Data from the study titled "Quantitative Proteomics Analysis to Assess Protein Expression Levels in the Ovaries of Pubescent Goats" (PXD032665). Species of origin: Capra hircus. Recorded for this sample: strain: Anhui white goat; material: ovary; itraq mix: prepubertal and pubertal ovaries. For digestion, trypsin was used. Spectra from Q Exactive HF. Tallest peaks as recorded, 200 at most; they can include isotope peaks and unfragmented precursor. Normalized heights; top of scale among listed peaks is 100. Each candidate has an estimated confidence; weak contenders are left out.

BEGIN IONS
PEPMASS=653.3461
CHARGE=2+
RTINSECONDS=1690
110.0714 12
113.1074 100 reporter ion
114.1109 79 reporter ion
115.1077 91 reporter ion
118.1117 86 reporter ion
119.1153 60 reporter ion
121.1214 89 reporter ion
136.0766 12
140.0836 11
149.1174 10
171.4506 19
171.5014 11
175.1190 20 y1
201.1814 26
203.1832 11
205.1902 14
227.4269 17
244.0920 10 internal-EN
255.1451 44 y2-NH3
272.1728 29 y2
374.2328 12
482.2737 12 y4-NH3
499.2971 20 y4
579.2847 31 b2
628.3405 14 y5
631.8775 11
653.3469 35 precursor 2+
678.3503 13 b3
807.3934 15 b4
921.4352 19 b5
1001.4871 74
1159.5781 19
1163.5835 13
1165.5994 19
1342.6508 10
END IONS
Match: (+304.21)-C(+57.02)NVENLPR
P(correct): 99%
Molecular formula: C47[13C]7H92N17[15N]O17S; Error: -2.9 ppm; Intensity explained: 72%; Bonds covered: 6 of 7; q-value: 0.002; Order not shown by the fragments: C1-N2